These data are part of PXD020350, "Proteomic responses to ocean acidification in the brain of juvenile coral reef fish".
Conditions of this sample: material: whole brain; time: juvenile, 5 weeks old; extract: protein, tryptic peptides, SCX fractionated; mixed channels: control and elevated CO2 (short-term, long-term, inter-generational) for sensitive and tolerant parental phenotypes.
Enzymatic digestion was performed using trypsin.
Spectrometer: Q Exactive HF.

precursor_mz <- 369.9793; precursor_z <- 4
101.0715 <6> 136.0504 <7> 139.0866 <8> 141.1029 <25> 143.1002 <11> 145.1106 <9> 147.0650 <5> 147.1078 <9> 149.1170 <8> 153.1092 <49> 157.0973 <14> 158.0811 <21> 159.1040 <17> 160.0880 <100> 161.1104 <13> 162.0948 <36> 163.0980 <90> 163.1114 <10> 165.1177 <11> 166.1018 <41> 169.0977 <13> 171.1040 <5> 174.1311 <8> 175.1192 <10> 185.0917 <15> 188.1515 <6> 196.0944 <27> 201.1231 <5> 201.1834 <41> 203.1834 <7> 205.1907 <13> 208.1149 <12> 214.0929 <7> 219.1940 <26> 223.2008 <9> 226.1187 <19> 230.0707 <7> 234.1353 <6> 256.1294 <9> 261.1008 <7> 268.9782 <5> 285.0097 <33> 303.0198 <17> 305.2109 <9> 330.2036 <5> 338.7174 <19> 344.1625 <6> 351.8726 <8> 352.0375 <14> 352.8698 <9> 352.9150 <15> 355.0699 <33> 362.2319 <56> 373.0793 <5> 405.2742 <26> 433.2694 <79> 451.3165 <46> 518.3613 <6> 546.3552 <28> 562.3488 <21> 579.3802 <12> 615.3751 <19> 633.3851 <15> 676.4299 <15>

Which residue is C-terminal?
K, lysine.

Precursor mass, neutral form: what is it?
Neutral mass: 1475.888 Da; formula: (m/z − 1.00728) × 4.

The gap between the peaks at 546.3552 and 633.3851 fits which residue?
Gap: 87.0299 | Match: serine (S) | Residue mass: 87.0320

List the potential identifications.
(itraq8)-GALSPAPQK(itraq8) [confident, 99%]

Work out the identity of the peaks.
mz,ion
101.07,imm. Q
256.13,internal SPA
305.21,tag ion
330.20,y3-NH3^2
338.72,y3^2
362.23,b1
405.27,a2
433.27,b2
451.32,y1
518.36,a3
546.36,b3
562.35,y2-NH3
579.38,y2
615.38,b4-H2O
633.39,b4
676.43,y3